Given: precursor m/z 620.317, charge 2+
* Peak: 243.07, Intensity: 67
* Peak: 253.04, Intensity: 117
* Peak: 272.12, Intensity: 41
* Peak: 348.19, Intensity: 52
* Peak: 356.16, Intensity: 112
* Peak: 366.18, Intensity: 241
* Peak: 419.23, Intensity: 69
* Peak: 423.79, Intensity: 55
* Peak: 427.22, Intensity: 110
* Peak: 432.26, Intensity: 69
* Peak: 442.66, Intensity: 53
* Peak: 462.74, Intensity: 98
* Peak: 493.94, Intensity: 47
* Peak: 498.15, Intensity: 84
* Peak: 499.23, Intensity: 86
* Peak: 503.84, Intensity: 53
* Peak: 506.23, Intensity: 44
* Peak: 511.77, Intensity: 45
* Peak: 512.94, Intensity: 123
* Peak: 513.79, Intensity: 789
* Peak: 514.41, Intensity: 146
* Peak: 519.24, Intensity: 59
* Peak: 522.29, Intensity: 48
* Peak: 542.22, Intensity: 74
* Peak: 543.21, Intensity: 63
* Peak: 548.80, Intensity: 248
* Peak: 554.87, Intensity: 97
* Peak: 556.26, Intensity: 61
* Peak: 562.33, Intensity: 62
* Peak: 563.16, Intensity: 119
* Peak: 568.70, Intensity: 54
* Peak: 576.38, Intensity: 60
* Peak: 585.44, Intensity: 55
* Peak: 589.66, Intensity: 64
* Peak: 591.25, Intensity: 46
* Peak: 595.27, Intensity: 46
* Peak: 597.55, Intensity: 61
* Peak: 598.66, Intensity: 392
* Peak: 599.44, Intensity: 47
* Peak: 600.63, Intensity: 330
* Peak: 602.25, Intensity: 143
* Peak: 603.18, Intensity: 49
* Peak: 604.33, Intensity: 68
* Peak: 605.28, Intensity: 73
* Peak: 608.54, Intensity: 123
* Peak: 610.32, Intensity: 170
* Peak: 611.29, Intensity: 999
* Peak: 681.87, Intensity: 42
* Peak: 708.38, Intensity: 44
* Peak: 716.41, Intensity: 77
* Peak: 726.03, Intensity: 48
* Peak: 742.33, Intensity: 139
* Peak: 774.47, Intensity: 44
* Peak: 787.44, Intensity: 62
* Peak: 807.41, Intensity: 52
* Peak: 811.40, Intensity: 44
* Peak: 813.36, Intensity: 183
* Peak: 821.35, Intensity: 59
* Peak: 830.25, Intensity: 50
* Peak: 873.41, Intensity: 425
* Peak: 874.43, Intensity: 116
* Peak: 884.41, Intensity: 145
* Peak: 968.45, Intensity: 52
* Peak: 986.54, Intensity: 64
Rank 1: (carb)-AQIAAGEHFPR (leaning)
Measured neutral mass: 1238.619 Da
What each peak is: 243.07 b2, 272.12 y2, 356.16 b3, 419.23 y3, 427.22 b4, 442.66 y8++, 498.15 b5, 499.23 y9++, 556.26 y4, 563.16 y10++, 611.29 precursor-H2O++, 742.33 y6, 813.36 y7, 821.35 b8, 884.41 y8, 968.45 b9

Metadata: The biological source of the sample is Acidithiobacillus caldus. Conditions of this sample: strain: DSM 8584; genome: GCF_000175575.2; setting: axenic continuous culture, 38 °C; medium: Mackintosh basal salt medium with 5 mM potassium tetrathionate, pH 2.0. Proteins were proteolysed with trypsin. Fragmentation was carried out by CID, with LTQ Orbitrap Elite as the instrument. The fragment scans are low resolution (about ±0.5 m/z).